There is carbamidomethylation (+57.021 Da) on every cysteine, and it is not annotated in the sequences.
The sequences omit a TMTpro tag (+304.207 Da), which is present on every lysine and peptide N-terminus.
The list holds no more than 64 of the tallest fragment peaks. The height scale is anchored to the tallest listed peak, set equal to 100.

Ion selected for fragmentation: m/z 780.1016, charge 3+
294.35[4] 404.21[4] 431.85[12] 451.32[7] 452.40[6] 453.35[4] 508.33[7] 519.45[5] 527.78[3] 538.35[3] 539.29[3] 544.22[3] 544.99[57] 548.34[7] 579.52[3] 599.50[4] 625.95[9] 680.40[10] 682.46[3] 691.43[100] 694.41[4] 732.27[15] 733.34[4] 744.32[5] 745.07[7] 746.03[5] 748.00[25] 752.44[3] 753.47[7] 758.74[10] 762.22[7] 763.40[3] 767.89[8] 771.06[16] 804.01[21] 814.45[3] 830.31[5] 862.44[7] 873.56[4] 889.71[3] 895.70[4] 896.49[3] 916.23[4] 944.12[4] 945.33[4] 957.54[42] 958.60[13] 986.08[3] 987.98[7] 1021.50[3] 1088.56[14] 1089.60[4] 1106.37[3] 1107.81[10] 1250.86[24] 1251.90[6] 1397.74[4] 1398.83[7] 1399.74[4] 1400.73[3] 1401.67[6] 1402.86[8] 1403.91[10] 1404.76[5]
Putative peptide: ANELPQPPVPEPAN(+0.98)AGK 0.98
Explained intensity: 57% | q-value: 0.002 | Protein's organism: Homo sapiens | Neutral mass: 2337.283 Da
Peak labels: {"431.85": "y6^2", "451.32": "y1", "508.33": "y2", "544.99": "y8^2", "625.95": "b9^2", "691.43": "y11^2", "694.41": "y4", "732.27": "b4", "733.34": "b4+i", "804.01": "y13^2", "862.44": "y6", "957.54": "b6", "958.60": "b6+i", "1088.56": "y8", "1089.60": "y8+i", "1250.86": "b9", "1251.90": "b9+i"}

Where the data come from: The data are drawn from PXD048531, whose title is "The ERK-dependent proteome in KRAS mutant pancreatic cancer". The sample was sourced from Homo sapiens. Enzymatic digestion was performed using trypsin. Acquisition details: instrument Orbitrap Fusion Lumos, fragmentation CID. Fragment masses are of low resolution, good to about 0.5 m/z.